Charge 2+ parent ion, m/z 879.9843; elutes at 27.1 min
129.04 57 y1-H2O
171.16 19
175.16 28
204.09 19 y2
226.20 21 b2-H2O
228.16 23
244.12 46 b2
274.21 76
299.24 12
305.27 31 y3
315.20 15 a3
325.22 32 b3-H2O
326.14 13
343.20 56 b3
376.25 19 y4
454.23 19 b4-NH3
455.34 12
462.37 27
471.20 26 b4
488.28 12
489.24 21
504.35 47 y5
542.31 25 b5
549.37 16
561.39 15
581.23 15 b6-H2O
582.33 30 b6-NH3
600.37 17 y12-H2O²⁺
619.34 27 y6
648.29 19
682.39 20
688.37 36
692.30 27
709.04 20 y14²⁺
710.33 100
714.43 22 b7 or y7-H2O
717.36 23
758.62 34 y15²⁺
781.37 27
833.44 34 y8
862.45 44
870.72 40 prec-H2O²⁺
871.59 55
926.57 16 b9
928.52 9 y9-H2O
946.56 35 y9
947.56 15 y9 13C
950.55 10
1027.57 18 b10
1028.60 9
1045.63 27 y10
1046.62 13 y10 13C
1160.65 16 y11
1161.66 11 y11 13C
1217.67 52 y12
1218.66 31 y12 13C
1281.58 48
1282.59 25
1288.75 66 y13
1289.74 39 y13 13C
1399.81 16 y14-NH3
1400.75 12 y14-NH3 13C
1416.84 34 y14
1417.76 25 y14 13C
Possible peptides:
1) DKVQAGDVITIDKATGK: 0.99
Elemental formula: C75H131N21O27
Monoisotopic mass: 1757.9523 Da
Precursor mass error: +1.0 ppm
Explained intensity: 60%
Bond coverage: 14 of 16
Taxon: Homo sapiens

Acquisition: This sample is of Homo sapiens origin. Recorded for this sample: strain: HEK; material: cell lysate; extract: GFP-Trap immunoprecipitation, on-bead trypsin/LysC digest; time: 2 days after transfection. The digestion used trypsin. Instrument = Orbitrap Fusion; fragmentation = HCD. The fragment scans are low resolution (about ±0.5 m/z).